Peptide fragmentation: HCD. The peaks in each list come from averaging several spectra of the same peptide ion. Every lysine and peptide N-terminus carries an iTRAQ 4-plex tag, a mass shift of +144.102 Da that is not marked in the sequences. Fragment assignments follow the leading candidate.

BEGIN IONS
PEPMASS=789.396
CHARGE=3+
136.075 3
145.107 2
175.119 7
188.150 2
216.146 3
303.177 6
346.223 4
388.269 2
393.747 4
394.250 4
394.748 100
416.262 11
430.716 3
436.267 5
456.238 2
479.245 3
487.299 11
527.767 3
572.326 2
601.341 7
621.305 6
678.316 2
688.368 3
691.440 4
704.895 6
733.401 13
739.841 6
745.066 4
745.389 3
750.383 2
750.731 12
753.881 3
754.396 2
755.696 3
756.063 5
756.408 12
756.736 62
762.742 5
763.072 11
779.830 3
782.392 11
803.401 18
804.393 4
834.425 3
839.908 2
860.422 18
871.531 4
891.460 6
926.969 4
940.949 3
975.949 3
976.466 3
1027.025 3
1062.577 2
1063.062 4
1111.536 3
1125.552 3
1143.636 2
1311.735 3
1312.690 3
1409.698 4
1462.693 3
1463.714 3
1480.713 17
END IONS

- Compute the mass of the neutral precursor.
  The value is 2365.166 Da, the product of (m/z − 1.00728) and 3.

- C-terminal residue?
  Arginine, written R.

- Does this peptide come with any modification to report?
  Yes: phosphorylation on T15.

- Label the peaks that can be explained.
  - 175.119: y1
- 691.440: y4
- 346.223: y4^2+
- 394.748: y5^2+
- 621.305: y9^2+
- 1409.698: y11
- 753.881: y12^2+
- 782.392: y13^2+
- 839.908: y14^2+
- 975.949: y17^2+
- 216.146: b1
- 303.177: b2
- 416.262: b3
- 487.299: b4
- 601.341: b5
- 688.368: b6
- 803.401: b7
- 860.422: b8
- 1125.552: b11
- 871.531: y6-H3PO4
- 436.267: y6-H3PO4^2+
- 1143.636: y9-H3PO4
- 572.326: y9-H3PO4^2+
- 1311.735: y11-H3PO4
- 704.895: y12-H3PO4^2+
- 733.401: y13-H3PO4^2+
- 834.425: y15-H3PO4^2+
- 891.460: y16-H3PO4^2+
- 926.969: y17-H3PO4^2+
- 1027.025: y19-H3PO4^2+
- 1480.713: b15-H3PO4
- 188.150: a1
- 388.269: a3
- 756.736: parent-H3PO4^3+
- 145.107: whole tag
- 804.393: b7 13C
- 976.466: y17^2+ 13C

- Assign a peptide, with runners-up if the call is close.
  ASIANSDGPPAGSQT[+79.9663]PPFKR [very high]

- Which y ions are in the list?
  y1, y4, y5, y9, y11, y12, y13, y14 and y17.

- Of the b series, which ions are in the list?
  b1, b2, b3, b4, b5, b6, b7, b8 and b11.

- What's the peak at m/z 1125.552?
  Ion: b11. m/z: 1125.552. Corresponds to the first 11 residues (ASIANSDGPPA), charge 1+.